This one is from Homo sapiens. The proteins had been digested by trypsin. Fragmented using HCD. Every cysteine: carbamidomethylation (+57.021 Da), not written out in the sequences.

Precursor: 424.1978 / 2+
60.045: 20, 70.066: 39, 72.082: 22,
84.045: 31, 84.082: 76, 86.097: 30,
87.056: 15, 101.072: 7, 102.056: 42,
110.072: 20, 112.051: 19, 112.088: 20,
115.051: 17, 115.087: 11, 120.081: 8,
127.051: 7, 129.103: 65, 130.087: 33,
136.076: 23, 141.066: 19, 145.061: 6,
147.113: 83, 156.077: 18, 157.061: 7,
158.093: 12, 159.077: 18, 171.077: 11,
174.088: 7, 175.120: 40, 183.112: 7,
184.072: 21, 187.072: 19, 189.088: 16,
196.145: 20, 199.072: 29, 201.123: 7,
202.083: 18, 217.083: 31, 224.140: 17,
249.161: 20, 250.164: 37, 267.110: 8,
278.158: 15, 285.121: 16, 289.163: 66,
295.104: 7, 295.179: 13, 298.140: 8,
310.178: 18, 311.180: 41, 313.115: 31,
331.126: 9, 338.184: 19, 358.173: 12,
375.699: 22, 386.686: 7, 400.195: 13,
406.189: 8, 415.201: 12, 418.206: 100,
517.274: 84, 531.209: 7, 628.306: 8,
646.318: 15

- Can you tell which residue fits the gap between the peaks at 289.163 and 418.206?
  Delta = 129.043; match: glutamate (E) (residue mass 129.043).

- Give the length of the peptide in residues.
  The peptide is 9 residues long.

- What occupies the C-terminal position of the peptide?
  Arginine (R).

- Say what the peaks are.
  y4 = 418.206, y5 = 517.274, y3 = 289.163, imm(E) = 102.056, y1 = 175.120, b4-H2O = 313.115, imm(E-H2O) = 84.045, imm(V) = 72.082, b3-H2O = 184.072, imm(S) = 60.045, imm(R-NH3) = 112.088, b3 = 202.083, b2 = 115.051, a2 = 87.056, y6 = 646.318, y4-H2O = 400.195, y7-H2O++ = 358.173, y1-NH3 = 158.093, b4 = 331.126, y6-H2O = 628.306, a3 = 174.088, y8-H2O++ = 386.686

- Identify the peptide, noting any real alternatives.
  * GGSEVEGGR (confidence 0.99)

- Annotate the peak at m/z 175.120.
  Peak m/z 175.120 -> y1: the last residue (R), charge 1+.

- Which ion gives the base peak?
  The annotation at m/z 418.206 is y4, which stands for the last 4 residues (EGGR), charge 1+.